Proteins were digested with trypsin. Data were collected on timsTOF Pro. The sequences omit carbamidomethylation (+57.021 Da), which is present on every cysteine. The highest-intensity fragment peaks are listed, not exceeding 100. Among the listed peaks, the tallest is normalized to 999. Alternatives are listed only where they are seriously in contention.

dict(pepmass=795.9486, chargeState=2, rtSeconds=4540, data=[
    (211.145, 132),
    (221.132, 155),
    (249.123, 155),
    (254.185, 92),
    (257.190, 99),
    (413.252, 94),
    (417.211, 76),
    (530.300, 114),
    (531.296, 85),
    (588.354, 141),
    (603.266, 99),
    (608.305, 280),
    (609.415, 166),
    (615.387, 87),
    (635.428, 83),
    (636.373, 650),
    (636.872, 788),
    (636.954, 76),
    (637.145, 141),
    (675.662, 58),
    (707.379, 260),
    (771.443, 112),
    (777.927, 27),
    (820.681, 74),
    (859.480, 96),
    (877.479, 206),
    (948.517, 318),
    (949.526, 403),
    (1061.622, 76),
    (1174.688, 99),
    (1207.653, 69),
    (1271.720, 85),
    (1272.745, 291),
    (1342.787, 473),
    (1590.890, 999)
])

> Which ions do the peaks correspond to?
608.305 y5, 707.379 y6, 877.479 y8, 948.517 y9, 1061.622 y10, 531.296 y10 2+, 1174.688 y11, 1271.720 y12, 636.373 y12 2+, 1342.787 y13, 249.123 b2, 417.211 b4, 530.300 b5, 771.443 b8, 859.480 y8-H2O, 221.132 a2, 1590.890 precursor, 211.145 internal-PI, 636.872 y12 2+ M+1

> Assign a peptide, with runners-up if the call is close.
TFAPIIAGIVSMDKK [99%]

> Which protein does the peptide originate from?
Membrane-associated protein (SAMN05444388_101489, A0A1M5GND9), residues 145 to 159 (shared; other genes: 1).

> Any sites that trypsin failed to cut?
The missed-cleavage count is 1, with no cut after K14.

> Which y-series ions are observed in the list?
y5, y6, y8, y9, y10, y11, y12 and y13.